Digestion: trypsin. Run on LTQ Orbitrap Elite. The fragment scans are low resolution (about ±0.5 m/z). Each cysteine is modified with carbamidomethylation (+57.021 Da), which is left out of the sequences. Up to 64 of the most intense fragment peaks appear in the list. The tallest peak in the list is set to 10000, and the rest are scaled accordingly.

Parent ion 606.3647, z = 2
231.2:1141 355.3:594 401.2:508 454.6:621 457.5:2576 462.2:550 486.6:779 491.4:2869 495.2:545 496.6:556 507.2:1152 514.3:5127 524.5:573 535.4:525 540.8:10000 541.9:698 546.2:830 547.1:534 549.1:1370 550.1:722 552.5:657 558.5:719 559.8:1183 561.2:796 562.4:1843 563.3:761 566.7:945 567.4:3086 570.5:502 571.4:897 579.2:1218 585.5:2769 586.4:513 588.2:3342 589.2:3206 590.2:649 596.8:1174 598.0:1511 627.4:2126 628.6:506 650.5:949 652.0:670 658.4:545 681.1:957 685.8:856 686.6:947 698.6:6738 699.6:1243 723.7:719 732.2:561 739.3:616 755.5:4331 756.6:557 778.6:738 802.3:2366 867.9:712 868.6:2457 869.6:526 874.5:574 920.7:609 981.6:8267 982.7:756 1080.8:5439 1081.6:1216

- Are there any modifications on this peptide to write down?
  No modification to report.

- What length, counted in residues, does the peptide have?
  A total of 11 residues.

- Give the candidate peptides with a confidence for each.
  IEDGVLQILVL
Est. probability: 99%
Other candidates: none found

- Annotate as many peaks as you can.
  981.6  b9
698.6  y6
1080.8  b10
514.3  b5
755.5  b7
585.5  y5
457.5  y4
868.6  b8
627.4  b6
699.6  y6 isotope
231.2  y2
982.7  b9 isotope
756.6  b7 isotope
869.6  b8 isotope
586.4  y5 isotope
628.6  b6 isotope